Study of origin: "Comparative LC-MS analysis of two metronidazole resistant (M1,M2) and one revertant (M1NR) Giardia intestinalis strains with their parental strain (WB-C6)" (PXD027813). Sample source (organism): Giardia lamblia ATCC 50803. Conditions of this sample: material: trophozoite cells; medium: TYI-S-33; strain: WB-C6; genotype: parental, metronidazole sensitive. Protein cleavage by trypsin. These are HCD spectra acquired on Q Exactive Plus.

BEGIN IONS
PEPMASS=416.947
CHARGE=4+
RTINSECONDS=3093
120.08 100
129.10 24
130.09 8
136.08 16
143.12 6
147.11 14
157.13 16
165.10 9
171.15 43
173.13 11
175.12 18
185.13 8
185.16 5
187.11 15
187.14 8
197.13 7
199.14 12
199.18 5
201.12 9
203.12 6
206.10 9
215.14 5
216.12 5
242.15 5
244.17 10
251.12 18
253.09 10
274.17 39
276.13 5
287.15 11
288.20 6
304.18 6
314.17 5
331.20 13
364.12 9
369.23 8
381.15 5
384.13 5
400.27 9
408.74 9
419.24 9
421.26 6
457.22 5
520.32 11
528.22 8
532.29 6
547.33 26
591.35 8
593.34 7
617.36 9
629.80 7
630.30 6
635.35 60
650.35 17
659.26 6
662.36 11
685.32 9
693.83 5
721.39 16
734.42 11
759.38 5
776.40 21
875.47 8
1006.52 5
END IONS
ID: MFQDHMVNDFRPK
Conf.: firm, 99%
Theoretical neutral mass: 1663.7599 Da; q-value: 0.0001; Protein: Giardin subunit gamma (P38413); Position in protein: 60-72; Precursor neutral mass: 1663.759 Da
Peak assignments:
120.08 imm F
129.10 y(1)-H2O+
130.09 y(1)-NH3+
147.11 y(1)+
244.17 y(2)+
251.12 a(2)+
274.17 y(4)++
381.15 int(QDH)
384.13 int(DHM)
400.27 y(3)+
528.22 int(FQDH)
547.33 y(4)+
629.80 y(10)++
659.26 b(5)+
662.36 y(5)+
685.32 y(11)-NH3++
693.83 y(11)++
759.38 y(6)-NH3+
776.40 y(6)+
875.47 y(7)+
1006.52 y(8)+